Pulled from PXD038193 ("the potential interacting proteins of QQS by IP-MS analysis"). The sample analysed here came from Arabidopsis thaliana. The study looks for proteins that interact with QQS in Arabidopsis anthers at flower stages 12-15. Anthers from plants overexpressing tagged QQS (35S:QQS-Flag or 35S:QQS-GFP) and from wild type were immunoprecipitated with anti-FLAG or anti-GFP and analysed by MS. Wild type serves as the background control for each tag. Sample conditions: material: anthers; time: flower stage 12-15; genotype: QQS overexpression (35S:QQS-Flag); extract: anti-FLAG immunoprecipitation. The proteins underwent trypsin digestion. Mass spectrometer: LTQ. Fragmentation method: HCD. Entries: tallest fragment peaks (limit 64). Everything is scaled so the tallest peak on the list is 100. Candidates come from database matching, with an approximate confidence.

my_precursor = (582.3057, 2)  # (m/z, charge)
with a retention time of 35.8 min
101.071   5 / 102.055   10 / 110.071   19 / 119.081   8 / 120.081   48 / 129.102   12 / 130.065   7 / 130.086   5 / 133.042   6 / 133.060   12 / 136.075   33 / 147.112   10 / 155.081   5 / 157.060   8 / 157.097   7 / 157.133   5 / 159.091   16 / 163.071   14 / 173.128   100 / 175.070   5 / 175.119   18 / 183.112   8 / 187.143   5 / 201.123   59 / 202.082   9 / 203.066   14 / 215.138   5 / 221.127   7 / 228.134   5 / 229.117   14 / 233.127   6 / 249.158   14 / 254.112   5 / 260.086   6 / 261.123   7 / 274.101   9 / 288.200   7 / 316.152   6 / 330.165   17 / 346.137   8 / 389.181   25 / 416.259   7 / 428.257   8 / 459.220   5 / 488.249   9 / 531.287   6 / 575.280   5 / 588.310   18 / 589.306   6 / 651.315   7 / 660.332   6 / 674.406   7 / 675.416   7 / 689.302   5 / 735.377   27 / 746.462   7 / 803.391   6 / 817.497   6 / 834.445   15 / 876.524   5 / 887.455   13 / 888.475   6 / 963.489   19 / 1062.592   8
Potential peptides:
1) SIEVFGDQIR | 99%
Mods: none
Chemical formula: C51H82N14O17
Calculated mass: 1162.5982 Da
Share of listed intensity explained: 48%
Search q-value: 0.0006
Precursor neutral mass: 1162.597 Da
Residues the ladder does not order: S1-I2
Identified fragments: 101.071 is Q immonium; 102.055 is E immonium; 120.081 is F immonium; 173.128 is a_2; 175.119 is y_1; 183.112 is b_2-18; 201.123 is b_2; 229.117 is int(EV); 288.200 is y_2; 330.165 is b_3; 416.259 is y_3; 531.287 is y_4; 588.310 is y_5; 735.377 is y_6; 834.445 is y_7; 963.489 is y_8